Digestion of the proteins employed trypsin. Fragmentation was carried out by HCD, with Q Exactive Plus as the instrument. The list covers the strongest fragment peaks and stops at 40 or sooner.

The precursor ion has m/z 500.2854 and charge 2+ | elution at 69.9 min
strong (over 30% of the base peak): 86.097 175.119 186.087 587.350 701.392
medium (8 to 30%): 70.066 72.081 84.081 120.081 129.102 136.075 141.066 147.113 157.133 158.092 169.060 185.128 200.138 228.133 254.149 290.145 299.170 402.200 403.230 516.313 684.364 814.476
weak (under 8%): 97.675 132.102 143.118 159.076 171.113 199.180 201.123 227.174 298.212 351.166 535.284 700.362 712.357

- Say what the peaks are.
  175.119 -> y1 | 290.145 -> y2 | 403.230 -> y3 | 516.313 -> y4 | 587.350 -> y5 | 701.392 -> y6 | 814.476 -> y7 | 186.087 -> b2 | 299.170 -> b3 | 684.364 -> y6-NH3 | 169.060 -> b2-NH3 | 158.092 -> a2 | 157.133 -> internal-AL-CO | 185.128 -> internal-AL | 199.180 -> internal-LL-CO | 200.138 -> internal-NI-CO | 227.174 -> internal-LL | 228.133 -> internal-NI | 298.212 -> internal-ALL | 86.097 -> imm. L/I

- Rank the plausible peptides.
  ANINALLDR [high, 90%]